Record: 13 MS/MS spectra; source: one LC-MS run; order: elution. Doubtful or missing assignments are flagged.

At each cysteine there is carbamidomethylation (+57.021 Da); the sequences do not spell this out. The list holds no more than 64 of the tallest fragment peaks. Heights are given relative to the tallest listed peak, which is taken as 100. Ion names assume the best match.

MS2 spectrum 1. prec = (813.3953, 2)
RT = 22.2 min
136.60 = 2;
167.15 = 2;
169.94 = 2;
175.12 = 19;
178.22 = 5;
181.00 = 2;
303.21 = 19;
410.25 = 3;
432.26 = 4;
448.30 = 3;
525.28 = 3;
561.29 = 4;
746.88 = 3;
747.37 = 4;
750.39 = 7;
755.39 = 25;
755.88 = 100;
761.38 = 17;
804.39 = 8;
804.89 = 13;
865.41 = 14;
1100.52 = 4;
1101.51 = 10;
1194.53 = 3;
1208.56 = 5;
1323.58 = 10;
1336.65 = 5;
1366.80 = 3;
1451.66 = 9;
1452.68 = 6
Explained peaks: 755.88 (y13^2+), 175.12 (y1), 303.21 (y2), 761.38 (y6), 865.41 (b8), 804.89 (prec-NH3^2+), 1101.51 (y9), 1323.58 (b12), 1451.66 (b13), 804.39 (prec-H2O^2+), 750.39 (b7), 747.37 (y13-NH3^2+), 432.26 (y3), 561.29 (y4), 525.28 (b5), 746.88 (y13-H2O^2+), 1194.53 (b11), 410.25 (int. GPVR)
Peptide call: DGPVRPQN(deam)AEEEKR
Match confidence: 0.99
Formula: C66H108N22O26 | Precursor error: -2.7 ppm | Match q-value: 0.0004 | Observed mass: 1624.776 Da | Order not fixed by the main ion series: G2-R5, P6-Q7, A9-E10

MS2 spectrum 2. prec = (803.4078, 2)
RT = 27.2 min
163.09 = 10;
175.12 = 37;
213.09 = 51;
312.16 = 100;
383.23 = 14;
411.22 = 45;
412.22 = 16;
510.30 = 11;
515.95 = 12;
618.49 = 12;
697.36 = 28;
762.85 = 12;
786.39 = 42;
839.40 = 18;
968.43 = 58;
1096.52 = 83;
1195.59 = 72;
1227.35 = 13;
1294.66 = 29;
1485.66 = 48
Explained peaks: 312.16 (b3), 213.09 (b2), 411.22 (b4), 175.12 (y1), 383.23 (a4)
Peptide call: DPVVAQGTAPLMYSR at M+1
Match confidence: 0.30
Runners-up: DPVVAQ(deam)GTAPLMYSR, probability 0.10; other, probability 0.60
Either deamidation, or the instrument picked a heavier isotope.
Observed mass: 1604.801 Da (M+1 peak)

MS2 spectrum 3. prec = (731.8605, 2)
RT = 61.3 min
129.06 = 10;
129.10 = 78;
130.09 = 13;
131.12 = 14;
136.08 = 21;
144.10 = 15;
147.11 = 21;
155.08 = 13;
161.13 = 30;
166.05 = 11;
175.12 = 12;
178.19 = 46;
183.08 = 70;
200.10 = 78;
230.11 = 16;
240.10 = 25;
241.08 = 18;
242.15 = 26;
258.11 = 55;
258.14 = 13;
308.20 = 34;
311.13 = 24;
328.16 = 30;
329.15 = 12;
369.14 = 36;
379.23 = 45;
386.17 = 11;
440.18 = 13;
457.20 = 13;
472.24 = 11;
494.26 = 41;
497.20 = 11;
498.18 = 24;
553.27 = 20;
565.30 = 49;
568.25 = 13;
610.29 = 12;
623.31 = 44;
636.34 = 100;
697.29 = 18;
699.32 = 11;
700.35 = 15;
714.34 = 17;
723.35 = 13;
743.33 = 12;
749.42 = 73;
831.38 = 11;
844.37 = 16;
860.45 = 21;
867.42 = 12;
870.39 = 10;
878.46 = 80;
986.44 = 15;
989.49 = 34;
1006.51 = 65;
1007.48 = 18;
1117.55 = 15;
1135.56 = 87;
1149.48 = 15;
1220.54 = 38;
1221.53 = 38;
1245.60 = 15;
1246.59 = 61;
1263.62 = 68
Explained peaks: no ion series assigned
Peptide call: no peptide assigned
Observed mass: 1461.706 Da

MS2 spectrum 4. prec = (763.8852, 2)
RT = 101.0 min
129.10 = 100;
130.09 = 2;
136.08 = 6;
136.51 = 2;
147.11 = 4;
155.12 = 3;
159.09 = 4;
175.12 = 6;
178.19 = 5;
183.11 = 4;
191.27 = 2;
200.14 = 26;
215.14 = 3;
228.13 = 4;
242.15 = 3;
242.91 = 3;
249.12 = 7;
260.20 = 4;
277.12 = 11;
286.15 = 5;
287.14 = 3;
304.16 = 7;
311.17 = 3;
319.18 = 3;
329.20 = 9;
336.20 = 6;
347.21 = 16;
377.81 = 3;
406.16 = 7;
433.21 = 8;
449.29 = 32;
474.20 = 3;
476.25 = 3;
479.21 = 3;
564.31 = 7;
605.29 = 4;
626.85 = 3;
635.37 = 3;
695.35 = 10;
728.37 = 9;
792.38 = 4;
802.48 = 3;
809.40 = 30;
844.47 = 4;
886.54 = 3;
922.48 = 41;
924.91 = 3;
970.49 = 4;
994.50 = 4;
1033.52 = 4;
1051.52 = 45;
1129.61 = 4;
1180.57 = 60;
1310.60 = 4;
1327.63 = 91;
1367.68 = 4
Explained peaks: 1327.63 (y10), 1180.57 (y9), 1051.52 (y8), 922.48 (y7), 449.29 (y3), 809.40 (y6), 200.14 (b2), 347.21 (b3), 277.12 (int. FE), 695.35 (y5), 329.20 (b3-H2O), 728.37 (y11^2+), 249.12 (int. FE-CO), 406.16 (int. FEE), 564.31 (y4), 336.20 (y2), 1310.60 (y10-NH3), 792.38 (y6-NH3), 1033.52 (y8-H2O), 228.13 (int. LN), 183.11 (b2-NH3), 605.29 (b5), 474.20 (int. LNMD), 476.25 (b4), 319.18 (y2-NH3)
Peptide call: AKFEELNMDLFR(me)
Match confidence: 0.50
Runners-up: other, probability 0.50
Observed mass: 1525.756 Da

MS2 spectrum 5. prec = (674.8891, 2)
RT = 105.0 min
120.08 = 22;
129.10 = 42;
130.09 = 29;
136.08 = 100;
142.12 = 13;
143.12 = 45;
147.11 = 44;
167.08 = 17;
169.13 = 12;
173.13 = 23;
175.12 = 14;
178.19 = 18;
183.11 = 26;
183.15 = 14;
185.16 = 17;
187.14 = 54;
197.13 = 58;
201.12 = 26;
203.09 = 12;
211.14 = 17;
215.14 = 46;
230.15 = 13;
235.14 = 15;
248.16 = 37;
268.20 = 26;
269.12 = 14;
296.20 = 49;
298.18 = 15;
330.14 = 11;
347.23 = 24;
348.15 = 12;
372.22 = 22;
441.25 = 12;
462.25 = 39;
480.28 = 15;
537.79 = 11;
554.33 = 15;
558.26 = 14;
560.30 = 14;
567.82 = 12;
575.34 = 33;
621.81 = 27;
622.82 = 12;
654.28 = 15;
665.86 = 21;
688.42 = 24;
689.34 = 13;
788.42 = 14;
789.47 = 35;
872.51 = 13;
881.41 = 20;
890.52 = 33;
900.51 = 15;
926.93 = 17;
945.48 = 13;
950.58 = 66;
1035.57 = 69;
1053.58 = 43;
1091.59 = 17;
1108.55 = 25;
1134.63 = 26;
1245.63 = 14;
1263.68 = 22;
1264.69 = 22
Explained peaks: no ion series assigned
Peptide call: none found
Observed mass: 1347.764 Da

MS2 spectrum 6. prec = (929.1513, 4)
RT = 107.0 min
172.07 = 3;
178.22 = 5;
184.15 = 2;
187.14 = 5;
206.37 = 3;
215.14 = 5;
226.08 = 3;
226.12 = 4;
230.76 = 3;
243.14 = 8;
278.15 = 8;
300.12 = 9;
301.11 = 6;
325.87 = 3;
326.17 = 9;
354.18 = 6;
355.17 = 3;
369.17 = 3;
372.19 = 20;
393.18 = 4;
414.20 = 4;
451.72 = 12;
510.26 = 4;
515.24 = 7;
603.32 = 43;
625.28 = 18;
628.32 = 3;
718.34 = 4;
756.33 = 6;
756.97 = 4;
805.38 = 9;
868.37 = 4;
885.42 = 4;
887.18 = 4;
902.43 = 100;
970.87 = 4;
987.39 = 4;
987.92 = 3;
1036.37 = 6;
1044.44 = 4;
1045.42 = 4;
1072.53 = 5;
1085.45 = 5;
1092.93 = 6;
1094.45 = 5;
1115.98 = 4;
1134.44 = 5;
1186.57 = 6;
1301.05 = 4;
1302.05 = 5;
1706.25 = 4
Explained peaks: 902.43 (y8), 603.32 (y5), 372.19 (b3), 625.28 (int. PSDPLD), 451.72 (y8^2+), 300.12 (int. PSD), 326.17 (int. DPL), 805.38 (y7), 243.14 (b2), 278.15 (y2), 301.11 (int. ENG), 1186.57 (y11), 354.18 (b3-H2O), 1072.53 (y10), 1134.44 (b19-H2O^2+), 215.14 (int. IT), 1094.45 (b19-H3PO4^2+), 187.14 (int. IT-CO), 1301.05 (b23-H3PO4^2+), 987.39 (b17-H3PO4^2+), 718.34 (y6), 414.20 (int. IENG), 226.12 (b2-NH3), 970.87 (b16^2+), 393.18 (y3), 172.07 (int. NG)
Peptide call: NKEPS(ph)EVDDAEDKCENMITIENGIPSDPLDMK
Match confidence: 0.75
Runners-up: other, probability 0.25
Observed mass: 3712.576 Da

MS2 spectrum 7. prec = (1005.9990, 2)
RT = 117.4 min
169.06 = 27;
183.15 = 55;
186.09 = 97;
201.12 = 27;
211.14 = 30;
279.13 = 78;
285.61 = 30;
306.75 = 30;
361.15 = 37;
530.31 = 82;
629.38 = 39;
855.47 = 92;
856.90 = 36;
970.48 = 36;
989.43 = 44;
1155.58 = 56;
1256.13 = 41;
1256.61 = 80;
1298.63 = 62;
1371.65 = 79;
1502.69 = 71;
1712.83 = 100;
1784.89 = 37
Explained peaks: 1712.83 (y15), 186.09 (b2), 855.47 (y7), 530.31 (y4), 1256.61 (y11), 1371.65 (y12), 1502.69 (y13), 1155.58 (y10), 183.15 (int. IP-CO), 629.38 (y5), 970.48 (y17^2+), 211.14 (int. IP), 169.06 (b2-NH3)
Peptide call: ANIPIMDTGENPEVPFPR(me)
Match confidence: 0.85
Runners-up: other, probability 0.15
Formula: C89H139N23O28S | Precursor error: -2.3 ppm | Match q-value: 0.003 | Observed mass: 2009.983 Da | Order not fixed by the main ion series: P4-I5, G9-N11, P12-E13, P15-R18

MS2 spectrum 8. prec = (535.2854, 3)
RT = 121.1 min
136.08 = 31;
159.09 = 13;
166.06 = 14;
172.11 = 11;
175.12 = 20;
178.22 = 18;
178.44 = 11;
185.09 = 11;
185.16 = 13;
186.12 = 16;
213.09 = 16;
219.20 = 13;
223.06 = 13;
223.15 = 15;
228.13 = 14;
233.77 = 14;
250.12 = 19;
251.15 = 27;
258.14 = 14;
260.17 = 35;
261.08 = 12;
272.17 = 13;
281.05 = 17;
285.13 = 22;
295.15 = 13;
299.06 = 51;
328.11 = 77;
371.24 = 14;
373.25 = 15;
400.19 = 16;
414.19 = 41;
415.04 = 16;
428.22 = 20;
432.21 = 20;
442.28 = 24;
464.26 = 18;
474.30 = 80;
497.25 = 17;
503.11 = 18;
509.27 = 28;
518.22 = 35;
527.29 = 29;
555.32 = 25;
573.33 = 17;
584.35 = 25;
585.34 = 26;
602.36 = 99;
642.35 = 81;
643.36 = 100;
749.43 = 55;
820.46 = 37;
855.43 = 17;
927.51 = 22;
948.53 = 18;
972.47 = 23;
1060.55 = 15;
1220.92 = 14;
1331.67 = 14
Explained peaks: 602.36 (y5), 474.30 (y4), 749.43 (y6), 820.46 (y7), 260.17 (y2), 527.29 (b5), 509.27 (b5-H2O), 585.34 (y5-NH3), 584.35 (y5-H2O), 428.22 (b4), 948.53 (y8), 855.43 (b8), 1060.55 (y9-NH3), 373.25 (y3), 172.11 (y1-NH3)
Peptide call: EAINVEQAFQTIAR(me)
Match confidence: 0.85
Runners-up: other, probability 0.15
Formula: C70H114N20O23 | Precursor error: -1.4 ppm | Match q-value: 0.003 | Observed mass: 1602.834 Da | Order not fixed by the main ion series: E1-N4, A13-R14

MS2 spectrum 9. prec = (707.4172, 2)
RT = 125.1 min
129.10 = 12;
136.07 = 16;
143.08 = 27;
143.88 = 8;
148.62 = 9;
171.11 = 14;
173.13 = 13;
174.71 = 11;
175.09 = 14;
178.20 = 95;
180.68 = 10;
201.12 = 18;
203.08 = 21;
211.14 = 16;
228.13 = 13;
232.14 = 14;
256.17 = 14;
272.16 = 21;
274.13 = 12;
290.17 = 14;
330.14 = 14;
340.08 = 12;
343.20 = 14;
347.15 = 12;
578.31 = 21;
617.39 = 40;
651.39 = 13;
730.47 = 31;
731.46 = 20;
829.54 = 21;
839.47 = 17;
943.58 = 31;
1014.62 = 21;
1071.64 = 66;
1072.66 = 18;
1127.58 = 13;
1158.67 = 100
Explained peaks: 1158.67 (y11), 1071.64 (y10), 617.39 (y5), 730.47 (y6), 943.58 (y8), 143.08 (b2), 1014.62 (y9), 272.16 (y2-H2O), 829.54 (y7), 201.12 (int. LS), 256.17 (b3), 343.20 (b4), 330.14 (int. SGAN), 290.17 (y2), 173.13 (int. LS-CO), 129.10 (y1-H2O)
Peptide call: AALSGANVLTLIE(me)K
Match confidence: 0.90
Formula: C63H112N16O20 | Precursor error: -2.9 ppm | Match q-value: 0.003 | Observed mass: 1412.820 Da | Order not fixed by the main ion series: T10-I12, E13-K14

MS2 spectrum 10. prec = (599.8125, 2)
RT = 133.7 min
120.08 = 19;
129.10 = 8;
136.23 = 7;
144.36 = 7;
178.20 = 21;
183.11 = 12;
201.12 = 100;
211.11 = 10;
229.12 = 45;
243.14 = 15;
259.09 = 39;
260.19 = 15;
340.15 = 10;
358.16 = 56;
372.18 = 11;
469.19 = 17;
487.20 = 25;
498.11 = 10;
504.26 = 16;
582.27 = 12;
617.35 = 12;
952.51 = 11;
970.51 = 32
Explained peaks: 201.12 (a2), 358.16 (b3), 229.12 (b2), 970.51 (y8), 469.19 (b4), 504.26 (y4), 260.19 (y2), 243.14 (int. IE), 617.35 (y5), 582.27 (b5), 952.51 (y8-H2O), 211.11 (b2-H2O), 340.15 (b3-H2O), 129.10 (y1-H2O)
Peptide call: DIEE(-h2o)IIDELK
Match confidence: 0.50
Runners-up: DIE(-h2o)EIIDELK, probability 0.35; other, probability 0.15
Same sequence; the site is what is uncertain.
Observed mass: 1197.610 Da

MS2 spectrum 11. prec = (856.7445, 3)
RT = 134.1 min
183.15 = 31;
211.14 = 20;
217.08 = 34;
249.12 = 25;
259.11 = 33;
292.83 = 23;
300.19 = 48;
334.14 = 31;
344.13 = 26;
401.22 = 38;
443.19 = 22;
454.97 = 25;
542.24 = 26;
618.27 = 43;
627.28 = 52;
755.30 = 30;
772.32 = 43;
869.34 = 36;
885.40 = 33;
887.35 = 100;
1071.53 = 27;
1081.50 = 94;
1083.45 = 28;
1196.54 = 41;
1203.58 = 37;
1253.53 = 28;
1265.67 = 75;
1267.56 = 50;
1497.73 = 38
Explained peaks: 887.35 (b7), 627.28 (b11-H2O^2+), 300.19 (y3), 1497.73 (b13), 869.34 (b7-H2O), 1083.45 (b9), 1253.53 (b11-H2O), 1071.53 (y10), 344.13 (int. PMD), 542.24 (b9^2+)
Peptide call: CQTHQTMPVTSILPMDVSQNPLA
Match confidence: 0.60
Runners-up: other, probability 0.40
Observed mass: 2567.212 Da

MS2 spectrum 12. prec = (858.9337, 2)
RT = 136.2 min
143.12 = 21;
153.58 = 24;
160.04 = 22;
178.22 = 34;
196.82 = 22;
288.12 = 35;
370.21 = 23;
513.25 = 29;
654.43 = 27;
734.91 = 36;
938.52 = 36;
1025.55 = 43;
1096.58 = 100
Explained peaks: 1096.58 (y11), 1025.55 (y10), 938.52 (y9), 288.12 (b3), 513.25 (y4)
Peptide call: SEAFSVASAAAVLSHNR
Match confidence: 0.90
Formula: C73H117N23O25 | Precursor error: -3.6 ppm | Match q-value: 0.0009 | Observed mass: 1715.853 Da | Order not fixed by the main ion series: S1-A3, F4-V6, A9-L13, S14-R17

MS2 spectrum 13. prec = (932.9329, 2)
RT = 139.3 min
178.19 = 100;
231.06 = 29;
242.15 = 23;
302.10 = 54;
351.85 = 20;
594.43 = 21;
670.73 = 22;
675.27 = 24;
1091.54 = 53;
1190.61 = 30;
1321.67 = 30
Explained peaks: 302.10 (b3), 1091.54 (y9), 1190.61 (y10), 231.06 (b2), 675.27 (b6)
Peptide call: N(deam)DALEMVEETTWQGLK
Match confidence: 0.90
Formula: C80H125N19O30S | Precursor error: -2.6 ppm | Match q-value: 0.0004 | Observed mass: 1863.851 Da | Order not fixed by the main ion series: N1-D2, L4-M6, E8-K16

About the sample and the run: Biological source: Homo sapiens. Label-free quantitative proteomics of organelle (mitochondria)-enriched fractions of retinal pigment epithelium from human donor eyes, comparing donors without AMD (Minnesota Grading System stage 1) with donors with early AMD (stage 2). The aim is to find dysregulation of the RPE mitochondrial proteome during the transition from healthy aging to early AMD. The sample: material: retinal pigment epithelium, organelle-enriched fraction; clinical group: early AMD (Minnesota Grading System stage 2). The proteins underwent trypsin digestion. Recorded on Orbitrap Fusion Lumos.